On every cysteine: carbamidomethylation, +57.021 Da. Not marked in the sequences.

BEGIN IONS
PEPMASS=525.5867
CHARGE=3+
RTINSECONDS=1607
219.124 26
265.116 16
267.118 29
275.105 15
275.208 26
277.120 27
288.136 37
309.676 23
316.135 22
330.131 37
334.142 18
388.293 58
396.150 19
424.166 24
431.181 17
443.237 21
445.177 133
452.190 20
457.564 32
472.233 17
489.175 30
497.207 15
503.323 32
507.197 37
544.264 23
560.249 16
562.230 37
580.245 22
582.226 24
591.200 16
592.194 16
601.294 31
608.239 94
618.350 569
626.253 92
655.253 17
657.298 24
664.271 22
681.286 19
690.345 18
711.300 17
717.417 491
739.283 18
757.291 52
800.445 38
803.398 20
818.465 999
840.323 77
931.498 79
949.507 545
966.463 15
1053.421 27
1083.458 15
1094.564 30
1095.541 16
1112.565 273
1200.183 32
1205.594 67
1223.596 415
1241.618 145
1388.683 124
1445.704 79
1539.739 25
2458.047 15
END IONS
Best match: EGFEYMTVDDLKK
ID confidence: high, 99%
PTMs: none
Molecular formula: C70H107N15O24S
Theoretical neutral mass: 1573.7334 Da
Error: +3.1 ppm
Matched intensity: 84%
Neutral mass: 1573.738 Da
Explained peaks: 818.465 is y_7+; 618.350 is y_5+; 949.507 is y_8+; 717.417 is y_6+; 1223.596 is y_10-H2O+; 1112.565 is y_9+; 1241.618 is y_10+; 445.177 is b_4-H2O+; 1388.683 is y_11+; 608.239 is b_5-H2O+; 626.253 is b_5+; 931.498 is y_8-H2O+; 1445.704 is y_12+; 840.323 is b_7-H2O+; 388.293 is y_3+; 757.291 is b_6+; 800.445 is y_7-H2O+; 330.131 is VDD internal; 503.323 is y_4+; 1094.564 is y_9-H2O+; 277.120 is FE internal; 275.208 is y_2+; 309.676 is y_5++; 316.135 is b_3-H2O+; 739.283 is b_6-H2O+; 334.142 is b_3+; 431.181 is TVDD internal; 1095.541 is y_9-NH3+; 497.207 is GFEY internal

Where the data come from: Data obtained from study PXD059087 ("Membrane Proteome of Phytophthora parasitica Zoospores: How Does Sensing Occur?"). The biological material was derived from Phytophthora nicotianae. Sample conditions: material: zoospore flagella membrane fraction; time: zoospore stage; medium: V8 liquid medium, then 2% water agar for 7 days, zoospores released in water; extract: membrane-enriched (Mem-PER), SDS-PAGE gel band in-gel tryptic digest. Cleavage enzyme: trypsin. These spectra were measured on timsTOF Pro.